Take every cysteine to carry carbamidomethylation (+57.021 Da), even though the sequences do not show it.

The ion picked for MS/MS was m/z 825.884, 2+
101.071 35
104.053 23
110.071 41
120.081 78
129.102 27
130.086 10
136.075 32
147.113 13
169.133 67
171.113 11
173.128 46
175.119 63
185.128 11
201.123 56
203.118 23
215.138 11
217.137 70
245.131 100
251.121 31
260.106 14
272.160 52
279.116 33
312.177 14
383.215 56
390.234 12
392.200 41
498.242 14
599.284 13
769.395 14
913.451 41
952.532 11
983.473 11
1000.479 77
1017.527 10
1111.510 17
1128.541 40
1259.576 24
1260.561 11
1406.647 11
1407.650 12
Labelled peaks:
y(1) +R: 175.12
y(2) +H: 312.18
y(3) +A: 383.22
y(4) +D: 498.24
y(5) +T: 599.28
y(7) +GL: 769.40
y(9) +SG: 913.45
y(10) +S: 1000.48
y(11) +Q: 1128.54
y(12) +M: 1259.58
y(13) +F: 1406.65
b(2) +LM: 245.13
b(3) +F: 392.20
y(11)-NH3: 1111.51
a(2): 217.14
int(GL): 171.11
int(LT): 215.14
int(MF-CO): 251.12
int(MQ): 260.11
int(GLT): 272.16
int(MF): 279.12
imm(Q): 101.07
imm(M): 104.05
imm(H): 110.07
imm(F): 120.08
y(13) iso1: 1407.65
Peptide matches:
1) LMFMQSSGGLTDAHR (confidence 0.90)
Backbone bonds with an ion: 11 of 14
Species: Bordetella bronchiseptica

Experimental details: The biological material was derived from Bordetella bronchiseptica. Digestion of the proteins employed trypsin. Measurements were performed with Q Exactive as the instrument.